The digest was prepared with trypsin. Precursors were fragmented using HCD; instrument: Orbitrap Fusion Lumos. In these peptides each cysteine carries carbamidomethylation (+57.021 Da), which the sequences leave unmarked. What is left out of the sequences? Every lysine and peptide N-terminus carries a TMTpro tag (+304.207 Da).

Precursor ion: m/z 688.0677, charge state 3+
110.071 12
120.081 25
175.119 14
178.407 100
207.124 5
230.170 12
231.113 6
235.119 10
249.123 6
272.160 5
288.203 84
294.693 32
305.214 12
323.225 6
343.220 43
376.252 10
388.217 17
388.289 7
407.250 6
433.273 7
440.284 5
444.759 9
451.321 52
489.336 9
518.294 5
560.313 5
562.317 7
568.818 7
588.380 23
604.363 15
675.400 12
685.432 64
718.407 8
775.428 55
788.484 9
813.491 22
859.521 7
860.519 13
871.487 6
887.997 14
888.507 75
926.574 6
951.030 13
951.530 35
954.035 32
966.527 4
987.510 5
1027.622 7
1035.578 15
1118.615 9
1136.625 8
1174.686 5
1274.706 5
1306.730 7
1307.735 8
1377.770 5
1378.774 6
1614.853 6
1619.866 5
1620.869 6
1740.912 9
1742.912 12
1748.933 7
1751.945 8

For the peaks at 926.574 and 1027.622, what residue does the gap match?
The gap comes to 101.048. The residue that fits is threonine (T), residue mass 101.048.

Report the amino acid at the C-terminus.
K, that is, lysine.

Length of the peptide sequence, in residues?
It contains 14 residues.

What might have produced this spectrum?
1. ALDNGLFTLGAPHK	0.99

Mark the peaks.
451.32: y1; 588.38: y2; 294.69: y2++; 685.43: y3; 343.22: y3++; 813.49: y5; 407.25: y5++; 926.57: y6; 1027.62: y7; 1174.69: y8; 376.25: b1; 489.34: b2; 604.36: b3; 718.41: b4; 775.43: b5; 888.51: b6; 1035.58: b7; 1136.63: b8; 1306.73: b10; 1377.77: b11; 871.49: b6-NH3; 1118.62: b8-H2O; 860.52: a6; 207.12: internal-PH-CO; 231.11: internal-FT-H2O; 235.12: internal-PH; 249.12: internal-FT; 272.16: internal-TLG; 110.07: imm. H; 120.08: imm. F; 305.21: tag ion; 1307.74: b10 M+1; 1378.77: b11 M+1

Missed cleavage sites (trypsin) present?
None were missed.